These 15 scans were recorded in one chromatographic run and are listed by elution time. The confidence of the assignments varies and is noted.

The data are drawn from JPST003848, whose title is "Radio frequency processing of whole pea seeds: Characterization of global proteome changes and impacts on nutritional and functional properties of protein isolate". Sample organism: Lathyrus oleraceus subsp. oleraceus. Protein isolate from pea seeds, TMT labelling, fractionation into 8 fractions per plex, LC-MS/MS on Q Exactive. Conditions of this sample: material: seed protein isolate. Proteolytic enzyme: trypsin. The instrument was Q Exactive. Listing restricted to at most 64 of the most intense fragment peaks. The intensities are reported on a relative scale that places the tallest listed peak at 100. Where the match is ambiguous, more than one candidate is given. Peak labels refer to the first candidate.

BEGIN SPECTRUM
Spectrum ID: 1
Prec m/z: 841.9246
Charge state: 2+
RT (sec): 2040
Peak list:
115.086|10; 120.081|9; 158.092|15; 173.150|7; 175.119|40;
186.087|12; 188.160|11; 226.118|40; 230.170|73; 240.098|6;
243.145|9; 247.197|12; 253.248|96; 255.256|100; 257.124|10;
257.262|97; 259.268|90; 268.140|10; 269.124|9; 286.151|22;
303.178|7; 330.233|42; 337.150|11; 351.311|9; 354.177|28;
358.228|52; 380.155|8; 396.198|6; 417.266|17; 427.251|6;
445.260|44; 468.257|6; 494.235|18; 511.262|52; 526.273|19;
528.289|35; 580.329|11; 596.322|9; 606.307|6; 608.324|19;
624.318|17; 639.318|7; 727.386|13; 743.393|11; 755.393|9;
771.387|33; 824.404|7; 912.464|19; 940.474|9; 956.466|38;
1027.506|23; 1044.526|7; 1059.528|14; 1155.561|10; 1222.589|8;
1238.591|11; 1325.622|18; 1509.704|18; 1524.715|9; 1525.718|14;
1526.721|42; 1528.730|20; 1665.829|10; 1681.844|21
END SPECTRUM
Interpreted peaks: nothing assigned
Assignment: no reliable match

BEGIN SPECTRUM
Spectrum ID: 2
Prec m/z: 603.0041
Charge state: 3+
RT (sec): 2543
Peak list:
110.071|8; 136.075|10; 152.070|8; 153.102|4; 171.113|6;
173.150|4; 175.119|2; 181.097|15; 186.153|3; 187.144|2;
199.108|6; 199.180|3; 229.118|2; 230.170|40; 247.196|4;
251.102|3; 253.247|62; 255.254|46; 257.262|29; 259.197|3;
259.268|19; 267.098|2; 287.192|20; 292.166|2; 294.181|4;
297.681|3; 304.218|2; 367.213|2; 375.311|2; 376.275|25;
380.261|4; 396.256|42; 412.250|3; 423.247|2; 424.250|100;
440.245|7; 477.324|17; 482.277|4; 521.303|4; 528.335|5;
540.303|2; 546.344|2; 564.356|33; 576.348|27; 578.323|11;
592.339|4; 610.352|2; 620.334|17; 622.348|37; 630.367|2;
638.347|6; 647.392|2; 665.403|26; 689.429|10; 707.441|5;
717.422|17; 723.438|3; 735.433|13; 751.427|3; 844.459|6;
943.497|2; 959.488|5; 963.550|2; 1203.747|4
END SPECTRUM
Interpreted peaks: nothing assigned
Assignment: not identified

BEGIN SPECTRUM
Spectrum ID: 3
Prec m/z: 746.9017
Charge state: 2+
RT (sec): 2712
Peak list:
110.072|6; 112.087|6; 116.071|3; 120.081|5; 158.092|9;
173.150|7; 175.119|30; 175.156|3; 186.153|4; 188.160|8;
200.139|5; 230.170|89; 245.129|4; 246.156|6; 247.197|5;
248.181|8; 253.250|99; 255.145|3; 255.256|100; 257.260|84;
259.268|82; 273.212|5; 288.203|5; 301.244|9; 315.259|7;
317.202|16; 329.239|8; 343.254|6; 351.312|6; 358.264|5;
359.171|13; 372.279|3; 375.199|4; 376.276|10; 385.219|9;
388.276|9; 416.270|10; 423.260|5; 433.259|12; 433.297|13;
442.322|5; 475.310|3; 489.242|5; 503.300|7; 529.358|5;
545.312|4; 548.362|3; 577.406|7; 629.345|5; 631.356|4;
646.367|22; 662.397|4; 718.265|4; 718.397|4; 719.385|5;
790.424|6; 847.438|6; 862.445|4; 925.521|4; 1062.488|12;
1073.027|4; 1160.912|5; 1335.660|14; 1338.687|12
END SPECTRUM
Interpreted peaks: 112.087 -> imm. R-NH3, 120.081 -> imm. F, 158.092 -> y(1)-NH3+, 175.119 -> y(1)+, 230.170 -> tag ion, 288.203 -> y(2)+, 301.244 -> a(1)+, 329.239 -> b(1)+, 385.219 -> y(3)-NH3+, 388.276 -> a(2)+, 416.270 -> b(2)+, 475.310 -> a(3)+, 503.300 -> b(3)+, 629.345 -> y(5)-NH3+, 631.356 -> b(4)+, 646.367 -> y(5)+, 718.397 -> b(5)+, 847.438 -> b(6)+, 862.445 -> y(7)+
Assignment: (tmt)-VSSQSEPFNLR, probability 0.99
Precursor mass error: +0.3 ppm; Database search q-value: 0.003

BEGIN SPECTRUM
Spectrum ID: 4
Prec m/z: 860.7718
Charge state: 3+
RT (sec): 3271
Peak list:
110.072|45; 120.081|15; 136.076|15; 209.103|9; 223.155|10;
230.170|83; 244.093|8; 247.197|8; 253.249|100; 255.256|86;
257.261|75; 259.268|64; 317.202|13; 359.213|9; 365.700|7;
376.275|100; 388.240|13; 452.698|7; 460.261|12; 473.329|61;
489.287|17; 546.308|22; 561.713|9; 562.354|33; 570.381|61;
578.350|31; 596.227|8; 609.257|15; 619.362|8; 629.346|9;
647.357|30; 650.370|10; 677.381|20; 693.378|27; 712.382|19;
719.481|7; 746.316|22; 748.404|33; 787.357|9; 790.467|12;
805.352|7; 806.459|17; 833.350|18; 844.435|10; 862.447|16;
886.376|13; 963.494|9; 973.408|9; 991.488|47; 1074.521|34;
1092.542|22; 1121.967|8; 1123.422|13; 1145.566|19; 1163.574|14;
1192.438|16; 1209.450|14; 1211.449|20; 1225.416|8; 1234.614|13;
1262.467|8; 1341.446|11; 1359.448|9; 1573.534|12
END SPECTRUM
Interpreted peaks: 110.072 -> imm. H, 120.081 -> imm. F, 230.170 -> tag ion, 317.202 -> b(1)+, 376.275 -> y(1)+, 388.240 -> b(2)+, 489.287 -> b(3)+, 546.308 -> b(4)+, 562.354 -> y(2)+, 619.362 -> a(5)+, 629.346 -> b(5)-H2O+, 647.357 -> b(5)+, 677.381 -> y(3)+, 748.404 -> b(6)+, 790.467 -> y(4)+, 844.435 -> b(7)-H2O+, 862.447 -> b(7)+, 963.494 -> a(8)+, 991.488 -> b(8)+, 1074.521 -> b(9)-H2O+, 1092.542 -> b(9)+, 1145.566 -> b(10)-H2O+, 1163.574 -> b(10)+, 1234.614 -> b(11)+
Assignment: (tmt)-SATGTTNETAAFANAH(ox)IDWK(tmt), probability 0.40; or (tmt)-SATGTTNETAAFANAHIDW(ox)K(tmt), probability 0.30

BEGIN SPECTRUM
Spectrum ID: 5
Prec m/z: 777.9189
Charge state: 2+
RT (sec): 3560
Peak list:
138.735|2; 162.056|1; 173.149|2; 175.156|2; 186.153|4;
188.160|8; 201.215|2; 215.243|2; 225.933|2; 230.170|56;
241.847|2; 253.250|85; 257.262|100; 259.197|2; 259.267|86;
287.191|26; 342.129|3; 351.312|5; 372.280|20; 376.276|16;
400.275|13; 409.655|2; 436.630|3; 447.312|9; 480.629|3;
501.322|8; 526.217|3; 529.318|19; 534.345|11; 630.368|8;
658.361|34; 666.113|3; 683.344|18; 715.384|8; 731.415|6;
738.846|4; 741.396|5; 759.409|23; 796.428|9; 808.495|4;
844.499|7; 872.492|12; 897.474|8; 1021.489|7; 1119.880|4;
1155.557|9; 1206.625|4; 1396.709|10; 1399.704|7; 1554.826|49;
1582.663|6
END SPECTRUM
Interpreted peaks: 230.170 -> tag ion, 259.197 -> a(1)+, 287.191 -> b(1)+, 372.280 -> a(2)+, 376.276 -> y(1)+, 400.275 -> b(2)+, 447.312 -> y(2)+, 501.322 -> a(3)+, 529.318 -> b(3)+, 534.345 -> y(3)+, 630.368 -> a(4)+, 658.361 -> b(4)+, 683.344 -> y(4)+, 731.415 -> a(5)+, 741.396 -> b(5)-H2O+, 759.409 -> b(5)+, 796.428 -> y(5)+, 844.499 -> a(6)+, 872.492 -> b(6)+, 897.474 -> y(6)+, 1021.489 -> b(7)+, 1155.557 -> y(8)+, 1554.826 -> precursor+
Assignment: [+229.1629]-GLEETIC[+45.9877]SAK[+229.1629], probability 0.90

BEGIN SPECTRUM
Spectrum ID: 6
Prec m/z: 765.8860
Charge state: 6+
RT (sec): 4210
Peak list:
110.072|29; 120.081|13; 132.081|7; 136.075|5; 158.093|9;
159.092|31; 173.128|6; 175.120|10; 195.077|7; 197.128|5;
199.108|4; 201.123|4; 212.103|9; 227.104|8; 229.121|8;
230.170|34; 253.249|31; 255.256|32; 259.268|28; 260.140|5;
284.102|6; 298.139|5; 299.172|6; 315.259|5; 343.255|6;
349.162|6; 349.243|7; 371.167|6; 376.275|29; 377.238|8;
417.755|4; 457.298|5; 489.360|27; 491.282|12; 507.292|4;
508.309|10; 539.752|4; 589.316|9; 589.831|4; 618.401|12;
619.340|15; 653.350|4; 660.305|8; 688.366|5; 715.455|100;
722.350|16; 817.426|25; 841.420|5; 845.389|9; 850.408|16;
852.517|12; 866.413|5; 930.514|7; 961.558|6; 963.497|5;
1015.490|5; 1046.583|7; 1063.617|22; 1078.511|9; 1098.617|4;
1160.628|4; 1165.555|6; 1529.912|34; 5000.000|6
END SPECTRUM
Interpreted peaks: 110.072 -> imm. H, 120.081 -> imm. F, 159.092 -> imm. W, 173.128 -> SI-CO internal, 199.108 -> EP-CO internal, 201.123 -> SI internal, 212.103 -> NP internal, 227.104 -> EP internal, 230.170 -> tag ion, 299.172 -> INA internal, 349.162 -> PNH internal, 349.243 -> a(1)+, 376.275 -> y(1)+, 377.238 -> b(1)+, 417.755 -> y(5)-H2O++, 489.360 -> y(2)+, 491.282 -> b(2)+, 618.401 -> y(3)+, 619.340 -> b(3)+, 715.455 -> y(4)+, 722.350 -> b(4)+, 850.408 -> b(5)+, 852.517 -> y(5)+, 963.497 -> b(6)+, 1046.583 -> y(7)-NH3+, 1063.617 -> y(7)+, 1078.511 -> b(7)+, 1160.628 -> y(8)-NH3+, 1165.555 -> b(8)+
Assignment: [+229.1629]-FNQCQLDSINALEPDHRVESEAGLTETWNPNHPELK[+229.1629], probability 0.90

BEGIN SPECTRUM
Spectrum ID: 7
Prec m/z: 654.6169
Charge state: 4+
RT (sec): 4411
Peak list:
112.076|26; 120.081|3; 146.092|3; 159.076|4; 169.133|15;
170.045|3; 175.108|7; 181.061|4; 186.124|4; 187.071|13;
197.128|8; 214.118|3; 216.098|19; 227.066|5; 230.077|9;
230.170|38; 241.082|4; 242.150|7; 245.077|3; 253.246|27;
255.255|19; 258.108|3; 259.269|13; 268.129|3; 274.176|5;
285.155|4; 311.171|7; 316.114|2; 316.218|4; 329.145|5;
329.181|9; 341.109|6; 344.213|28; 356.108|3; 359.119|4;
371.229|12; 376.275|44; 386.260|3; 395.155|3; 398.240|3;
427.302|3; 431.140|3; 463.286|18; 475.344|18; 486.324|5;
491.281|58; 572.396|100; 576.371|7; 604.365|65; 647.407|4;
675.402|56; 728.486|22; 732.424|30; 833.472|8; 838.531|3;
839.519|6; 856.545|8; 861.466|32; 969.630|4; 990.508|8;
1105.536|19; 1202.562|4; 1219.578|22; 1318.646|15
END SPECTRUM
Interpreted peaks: nothing assigned
Assignment: no confident match

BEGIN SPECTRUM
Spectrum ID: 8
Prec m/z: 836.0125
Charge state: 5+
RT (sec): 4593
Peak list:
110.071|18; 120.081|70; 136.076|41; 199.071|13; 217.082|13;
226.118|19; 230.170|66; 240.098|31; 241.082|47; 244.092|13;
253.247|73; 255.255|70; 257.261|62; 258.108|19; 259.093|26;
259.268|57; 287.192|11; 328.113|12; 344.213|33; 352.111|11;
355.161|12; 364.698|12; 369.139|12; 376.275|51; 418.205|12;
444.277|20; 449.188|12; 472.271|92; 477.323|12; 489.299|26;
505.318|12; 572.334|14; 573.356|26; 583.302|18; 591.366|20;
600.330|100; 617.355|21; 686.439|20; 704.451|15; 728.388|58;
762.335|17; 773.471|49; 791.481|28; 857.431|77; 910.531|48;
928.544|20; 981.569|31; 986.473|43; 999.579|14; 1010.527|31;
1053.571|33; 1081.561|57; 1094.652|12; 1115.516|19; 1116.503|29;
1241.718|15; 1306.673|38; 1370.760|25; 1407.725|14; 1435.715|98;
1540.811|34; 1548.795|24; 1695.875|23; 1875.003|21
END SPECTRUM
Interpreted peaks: nothing assigned
Assignment: not identified

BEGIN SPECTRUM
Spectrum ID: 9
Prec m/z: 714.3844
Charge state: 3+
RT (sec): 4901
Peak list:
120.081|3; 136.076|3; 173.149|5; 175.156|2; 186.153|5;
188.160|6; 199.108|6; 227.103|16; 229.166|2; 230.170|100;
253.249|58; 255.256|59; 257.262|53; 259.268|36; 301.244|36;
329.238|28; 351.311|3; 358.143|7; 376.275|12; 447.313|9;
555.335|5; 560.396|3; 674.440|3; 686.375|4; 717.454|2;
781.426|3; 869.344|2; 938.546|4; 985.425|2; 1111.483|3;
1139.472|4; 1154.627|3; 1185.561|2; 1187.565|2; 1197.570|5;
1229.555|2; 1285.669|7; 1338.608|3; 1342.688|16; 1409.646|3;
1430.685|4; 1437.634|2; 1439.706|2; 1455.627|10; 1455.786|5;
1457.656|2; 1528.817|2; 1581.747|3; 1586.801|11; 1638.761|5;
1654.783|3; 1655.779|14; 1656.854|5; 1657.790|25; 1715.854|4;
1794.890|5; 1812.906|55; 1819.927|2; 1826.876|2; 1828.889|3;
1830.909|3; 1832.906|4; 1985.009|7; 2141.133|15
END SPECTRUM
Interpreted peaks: 230.170 -> tag ion, 301.244 -> a(1)+, 329.238 -> b(1)+, 358.143 -> PEM internal, 376.275 -> y(1)+, 447.313 -> y(2)+, 555.335 -> b(3)+, 560.396 -> y(3)+, 674.440 -> y(4)+, 686.375 -> b(4)+, 1154.627 -> y(8)+, 1285.669 -> y(9)+, 1342.688 -> y(10)+, 1581.747 -> b(12)+, 1586.801 -> y(12)+, 1715.854 -> y(13)+, 1794.890 -> y(14)-H2O+, 1812.906 -> y(14)+, 2141.133 -> precursor+
Assignment: (tmt)-VPEMIGMSELENLAK(tmt) + a sodium ion in place of a proton (+21.982 Da) (site open), probability 0.90

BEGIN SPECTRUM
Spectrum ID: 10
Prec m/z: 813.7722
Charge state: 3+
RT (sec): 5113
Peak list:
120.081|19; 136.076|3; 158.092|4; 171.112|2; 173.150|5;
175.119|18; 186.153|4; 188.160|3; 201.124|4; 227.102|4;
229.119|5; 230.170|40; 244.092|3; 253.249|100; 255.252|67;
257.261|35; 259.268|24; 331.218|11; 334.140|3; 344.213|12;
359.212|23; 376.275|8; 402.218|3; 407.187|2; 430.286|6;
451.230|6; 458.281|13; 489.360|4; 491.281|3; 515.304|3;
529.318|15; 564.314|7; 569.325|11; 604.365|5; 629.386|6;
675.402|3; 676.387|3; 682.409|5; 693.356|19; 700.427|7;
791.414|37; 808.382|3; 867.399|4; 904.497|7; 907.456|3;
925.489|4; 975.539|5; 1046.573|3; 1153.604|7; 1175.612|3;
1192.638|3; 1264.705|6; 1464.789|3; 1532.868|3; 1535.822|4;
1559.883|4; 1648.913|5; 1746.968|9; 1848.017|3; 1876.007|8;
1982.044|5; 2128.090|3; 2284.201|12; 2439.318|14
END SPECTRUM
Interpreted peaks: 120.081 -> imm. F, 158.092 -> y(1)-NH3+, 175.119 -> y(1)+, 230.170 -> tag ion, 331.218 -> a(1)+, 334.140 -> AFD internal, 359.212 -> b(1)+, 430.286 -> a(2)+, 458.281 -> b(2)+, 529.318 -> b(3)+, 564.314 -> y(4)+, 629.386 -> AAEK(tmt) internal, 676.387 -> b(4)+, 693.356 -> y(5)+, 791.414 -> b(5)+, 808.382 -> y(6)+, 904.497 -> b(6)+, 907.456 -> y(7)+, 975.539 -> b(7)+, 1046.573 -> b(8)+, 1175.612 -> b(9)+, 1264.705 -> y(8)+, 1464.789 -> y(10)+, 1532.868 -> b(10)+, 1535.822 -> y(11)+, 1648.913 -> y(12)+, 1746.968 -> b(12)+, 1848.017 -> a(13)+, 1876.007 -> b(13)+, 1982.044 -> y(15)+, 2439.318 -> precursor+
Assignment: (tmt)-EVAFDIAAEK(tmt)VDEVFE(me)R, probability 0.45; or (tmt)-EVAFDIAAEK(tmt)VDE(me)VFER, probability 0.10

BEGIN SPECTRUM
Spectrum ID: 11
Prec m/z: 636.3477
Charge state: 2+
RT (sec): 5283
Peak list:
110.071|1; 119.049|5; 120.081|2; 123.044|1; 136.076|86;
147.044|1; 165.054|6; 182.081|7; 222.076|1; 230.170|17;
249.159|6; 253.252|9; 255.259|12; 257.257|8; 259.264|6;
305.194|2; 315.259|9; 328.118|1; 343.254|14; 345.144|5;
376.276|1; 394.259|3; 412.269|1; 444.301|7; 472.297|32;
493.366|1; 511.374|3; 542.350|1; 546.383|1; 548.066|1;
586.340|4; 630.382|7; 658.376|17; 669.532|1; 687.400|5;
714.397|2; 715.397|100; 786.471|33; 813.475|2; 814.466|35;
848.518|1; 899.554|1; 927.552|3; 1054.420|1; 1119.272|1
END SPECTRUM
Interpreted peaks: 136.076 -> imm. Y, 182.081 -> y(1)+, 230.170 -> tag ion, 315.259 -> a(1)+, 343.254 -> b(1)+, 345.144 -> y(2)+, 444.301 -> a(2)+, 472.297 -> b(2)+, 630.382 -> a(3)+, 658.376 -> b(3)+, 687.400 -> a(4)+, 715.397 -> b(4)+, 786.471 -> a(5)+, 814.466 -> b(5)+, 899.554 -> a(6)+, 927.552 -> b(6)+
Assignment: (tmt)-LEWGVLYY, probability 0.99
Precursor mass error: +0.6 ppm; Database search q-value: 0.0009

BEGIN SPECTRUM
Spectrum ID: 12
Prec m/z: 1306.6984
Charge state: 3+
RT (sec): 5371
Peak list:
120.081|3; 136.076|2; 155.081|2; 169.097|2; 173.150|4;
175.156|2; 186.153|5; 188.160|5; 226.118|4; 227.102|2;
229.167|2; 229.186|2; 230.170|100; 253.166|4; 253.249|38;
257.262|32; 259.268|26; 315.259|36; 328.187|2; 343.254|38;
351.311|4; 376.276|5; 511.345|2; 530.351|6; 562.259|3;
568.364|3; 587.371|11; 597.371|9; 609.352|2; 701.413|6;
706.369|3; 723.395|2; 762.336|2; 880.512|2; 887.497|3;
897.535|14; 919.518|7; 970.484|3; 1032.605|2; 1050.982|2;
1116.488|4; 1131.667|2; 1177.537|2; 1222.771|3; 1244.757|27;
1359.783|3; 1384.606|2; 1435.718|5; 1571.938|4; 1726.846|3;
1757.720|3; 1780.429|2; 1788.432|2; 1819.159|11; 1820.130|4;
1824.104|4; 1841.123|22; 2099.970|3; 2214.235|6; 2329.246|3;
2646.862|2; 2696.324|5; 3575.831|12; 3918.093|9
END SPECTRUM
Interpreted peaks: 136.076 -> imm. Y, 226.118 -> PAG internal, 230.170 -> tag ion, 315.259 -> a(1)+, 343.254 -> b(1)+, 376.276 -> y(1)+, 511.345 -> b(3)+, 530.351 -> y(3)+, 568.364 -> b(4)+, 587.371 -> y(4)+, 701.413 -> y(5)+, 880.512 -> y(7)-NH3+, 897.535 -> y(7)+, 1222.771 -> y(10)+, 1359.783 -> y(11)+, 1571.938 -> y(13)+, 1788.432 -> y(31)++, 1824.104 -> y(15)-NH3+, 1841.123 -> y(15)+, 2214.235 -> y(18)+, 2329.246 -> y(19)+, 2696.324 -> b(22)+, 3575.831 -> y(31)+, 3918.093 -> precursor+
Assignment: (tmt)-LPAGTTSYLVNQDDEEDLRLVDLVIPVNGPGK(tmt) with a sodium ion in place of a proton (+21.982 Da) (unlocalised), probability 0.40

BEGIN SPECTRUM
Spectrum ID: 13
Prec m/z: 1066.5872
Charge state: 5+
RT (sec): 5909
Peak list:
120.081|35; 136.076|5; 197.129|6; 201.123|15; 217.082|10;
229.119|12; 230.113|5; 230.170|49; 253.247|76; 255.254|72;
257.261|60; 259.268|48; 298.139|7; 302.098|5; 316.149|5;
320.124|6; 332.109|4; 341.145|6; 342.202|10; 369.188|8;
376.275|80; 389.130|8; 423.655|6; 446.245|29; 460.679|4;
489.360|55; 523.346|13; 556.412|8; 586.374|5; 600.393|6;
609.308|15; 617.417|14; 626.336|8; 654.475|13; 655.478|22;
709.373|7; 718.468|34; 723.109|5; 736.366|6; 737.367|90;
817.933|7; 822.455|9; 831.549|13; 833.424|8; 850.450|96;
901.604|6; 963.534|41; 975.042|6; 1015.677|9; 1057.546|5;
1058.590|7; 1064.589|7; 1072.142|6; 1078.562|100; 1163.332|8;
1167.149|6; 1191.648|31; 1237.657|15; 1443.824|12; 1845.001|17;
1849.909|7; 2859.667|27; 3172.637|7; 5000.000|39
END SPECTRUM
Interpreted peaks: 120.081 -> imm. F, 136.076 -> imm. Y, 201.123 -> IS internal, 217.082 -> SE internal, 229.119 -> ID internal, 230.113 -> TQ internal, 230.170 -> tag ion, 298.139 -> DIS-H2O internal, 302.098 -> EDG internal, 316.149 -> DIS internal, 320.124 -> DGF internal, 332.109 -> SED internal, 342.202 -> LID internal, 376.275 -> y(1)+, 389.130 -> SEDG internal, 446.245 -> b(2)+, 489.360 -> y(2)+, 586.374 -> DLK(tmt) internal, 600.393 -> y(3)-NH3+, 609.308 -> b(3)+, 617.417 -> y(3)+, 709.373 -> a(4)+, 718.468 -> y(4)+, 737.367 -> b(4)+, 822.455 -> a(5)+, 831.549 -> y(5)+, 833.424 -> b(5)-NH3+, 850.450 -> b(5)+, 963.534 -> b(6)+, 1015.677 -> y(7)+, 1078.562 -> b(7)+, 1191.648 -> b(8)+, 1443.824 -> y(11)+, 2859.667 -> y(20)+
Assignment: (tmt)-TDYQLIDISEDGFVSLLTDNGSTK(tmt)DDLK(tmt)LPTDDALLTQIK(tmt) via the M+1 peak, probability 0.60; or (tmt)-TDYQLIDISEDGFVSLLTDN(deam)GSTK(tmt)DDLK(tmt)LPTDDALLTQIK(tmt), probability 0.30

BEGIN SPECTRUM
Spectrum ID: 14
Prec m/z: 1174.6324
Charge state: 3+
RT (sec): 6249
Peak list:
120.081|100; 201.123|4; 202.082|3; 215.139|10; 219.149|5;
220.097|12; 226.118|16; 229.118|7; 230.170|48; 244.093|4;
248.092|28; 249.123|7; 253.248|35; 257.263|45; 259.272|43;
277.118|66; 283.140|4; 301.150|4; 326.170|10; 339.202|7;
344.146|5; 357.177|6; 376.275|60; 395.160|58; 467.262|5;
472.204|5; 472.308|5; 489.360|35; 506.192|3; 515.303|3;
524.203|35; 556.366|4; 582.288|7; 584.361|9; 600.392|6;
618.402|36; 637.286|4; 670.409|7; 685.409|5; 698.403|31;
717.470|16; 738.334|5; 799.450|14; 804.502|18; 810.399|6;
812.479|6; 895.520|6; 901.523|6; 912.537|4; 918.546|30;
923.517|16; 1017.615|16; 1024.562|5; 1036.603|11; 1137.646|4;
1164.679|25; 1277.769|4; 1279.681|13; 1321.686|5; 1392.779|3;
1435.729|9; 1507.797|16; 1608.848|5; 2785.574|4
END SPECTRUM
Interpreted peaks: 120.081 -> imm. F, 230.170 -> tag ion, 283.140 -> VNS-H2O internal, 301.150 -> VNS internal, 339.202 -> PQL internal, 344.146 -> DLD internal, 357.177 -> LQD internal, 376.275 -> y(1)+, 467.262 -> PQLQ internal, 472.204 -> EK(succ)N internal, 489.360 -> y(2)+, 582.288 -> PQLQD internal, 600.392 -> y(3)-H2O+, 618.402 -> y(3)+, 717.470 -> y(4)+, 804.502 -> y(5)+, 901.523 -> y(6)-NH3+, 918.546 -> y(6)+, 1017.615 -> y(7)+, 1164.679 -> y(8)+, 1277.769 -> y(9)+, 1279.681 -> y(19)++, 1321.686 -> b(8)+, 1435.729 -> b(9)+
Assignment: (tmt)-FFEITPEK(succ)NPQLQDLDIFVNSVEIK(tmt), probability 0.90
Precursor mass error: +0.2 ppm; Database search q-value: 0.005

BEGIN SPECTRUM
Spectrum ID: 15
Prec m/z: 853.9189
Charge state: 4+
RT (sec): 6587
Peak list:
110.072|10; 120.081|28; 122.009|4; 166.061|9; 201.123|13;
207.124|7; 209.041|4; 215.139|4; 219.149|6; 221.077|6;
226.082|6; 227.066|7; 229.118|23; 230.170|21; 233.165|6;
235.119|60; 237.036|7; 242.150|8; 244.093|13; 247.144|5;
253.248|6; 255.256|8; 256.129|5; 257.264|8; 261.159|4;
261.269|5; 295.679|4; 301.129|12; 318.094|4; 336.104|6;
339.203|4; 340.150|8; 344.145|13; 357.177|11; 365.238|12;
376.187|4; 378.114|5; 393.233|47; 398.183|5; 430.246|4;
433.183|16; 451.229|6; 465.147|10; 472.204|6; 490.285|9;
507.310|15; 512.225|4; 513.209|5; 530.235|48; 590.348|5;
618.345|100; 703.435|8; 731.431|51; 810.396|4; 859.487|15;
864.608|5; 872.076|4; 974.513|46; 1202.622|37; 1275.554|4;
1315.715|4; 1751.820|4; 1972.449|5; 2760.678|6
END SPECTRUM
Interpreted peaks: 110.072 -> imm. H, 120.081 -> imm. F, 201.123 -> DL-CO internal, 207.124 -> PH-CO internal, 209.041 -> SC[+45.9877]-CO internal, 219.149 -> FV-CO internal, 229.118 -> DL internal, 230.170 -> tag ion, 233.165 -> LF-CO internal, 235.119 -> PH internal, 237.036 -> SC[+45.9877] internal, 242.150 -> QL internal, 244.093 -> QD internal, 247.144 -> FV internal, 261.159 -> LF internal, 301.129 -> HY internal, 318.094 -> VSC[+45.9877]-H2O internal, 336.104 -> VSC[+45.9877] internal, 339.203 -> PQL internal, 344.145 -> DLD internal, 357.177 -> LQD internal, 365.238 -> a(1)+, 376.187 -> DLF internal, 378.114 -> C[+45.9877]VE internal, 393.233 -> b(1)+, 398.183 -> PHY internal, 433.183 -> y(3)+, 465.147 -> SC[+45.9877]VE internal, 472.204 -> QDLD internal, 490.285 -> b(2)+, 512.225 -> y(4)-H2O+, 513.209 -> y(4)-NH3+, 530.235 -> y(4)+, 590.348 -> a(3)+, 618.345 -> b(3)+, 703.435 -> a(4)+, 731.431 -> b(4)+, 859.487 -> b(5)+, 974.513 -> b(6)+, 1202.622 -> b(8)+, 1315.715 -> b(9)+
Assignment: [+229.1629]-YPQLQDLDLFVSC[+45.9877]VEINEGALM[+15.9949]LPHYN, probability 0.90